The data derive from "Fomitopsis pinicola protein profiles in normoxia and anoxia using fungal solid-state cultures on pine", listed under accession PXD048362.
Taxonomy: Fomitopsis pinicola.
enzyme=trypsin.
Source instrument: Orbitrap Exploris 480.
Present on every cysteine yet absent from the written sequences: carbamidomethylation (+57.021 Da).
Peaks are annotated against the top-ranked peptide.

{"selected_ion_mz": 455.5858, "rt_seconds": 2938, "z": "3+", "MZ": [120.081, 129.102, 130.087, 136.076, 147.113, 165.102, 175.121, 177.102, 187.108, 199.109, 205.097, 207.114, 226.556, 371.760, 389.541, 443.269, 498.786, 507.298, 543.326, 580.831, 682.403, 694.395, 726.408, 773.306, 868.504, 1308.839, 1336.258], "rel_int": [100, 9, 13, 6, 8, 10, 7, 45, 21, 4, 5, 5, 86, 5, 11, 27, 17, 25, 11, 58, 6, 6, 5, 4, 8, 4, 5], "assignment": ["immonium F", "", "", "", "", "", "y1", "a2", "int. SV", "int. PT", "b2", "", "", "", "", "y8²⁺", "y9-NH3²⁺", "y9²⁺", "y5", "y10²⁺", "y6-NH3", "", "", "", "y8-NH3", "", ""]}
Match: GFFQSVRPTIGR (confidence 0.90)
Modifications: none; Elemental formula: C62H97N19O16; Monoisotopic mass: 1363.7361 Da; Error: -0.4 ppm; Intensity explained: 65%; Bonds covered: 5 of 11; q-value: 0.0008; Protein: Piwi domain-containing protein (FOMPIDRAFT_1111804, S8EIZ4); Protein positions: 58-69; Order taken from the database: G1-F2, S5-R7, P8-G11